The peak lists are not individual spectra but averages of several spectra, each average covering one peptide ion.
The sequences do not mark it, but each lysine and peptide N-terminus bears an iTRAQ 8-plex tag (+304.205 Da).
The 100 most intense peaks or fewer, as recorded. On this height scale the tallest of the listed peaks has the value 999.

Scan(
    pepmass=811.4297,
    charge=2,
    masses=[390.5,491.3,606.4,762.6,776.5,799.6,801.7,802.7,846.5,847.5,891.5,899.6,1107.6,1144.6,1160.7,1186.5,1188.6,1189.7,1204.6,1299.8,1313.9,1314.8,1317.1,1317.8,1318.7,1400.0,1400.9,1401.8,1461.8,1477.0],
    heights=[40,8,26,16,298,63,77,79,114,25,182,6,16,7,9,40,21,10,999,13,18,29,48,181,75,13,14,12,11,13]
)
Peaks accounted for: 606.4 (y5), 776.5 (y7), 891.5 (y8), 1204.6 (y11), 846.5 (b5), 1188.6 (b9), 1186.5 (y11-H2O), 390.5 (a1), 802.7 (precursor-H2O^2), 847.5 (b5 M+1), 1189.7 (b9 M+1)
Rank 1: LPTDDGLTAQMR
Assignment confidence: 99%
Lower-ranked matches: none
Modifications: only the fixed ones | Calculated monoisotopic mass: 1620.8448 Da | Backbone bonds with an ion: 5 of 11 | Protein: Eukaryotic translation initiation factor 5A-2 (ELF5A-2, Q93VP3) | Protein positions: 116-127 | Order not fixed by the main ion series: P2-D4, G6-L7, T8-A9, Q10-R12

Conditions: The sample was sourced from Arabidopsis thaliana. Fragmentation method: CID. Fragment m/z values are accurate only to about 0.5.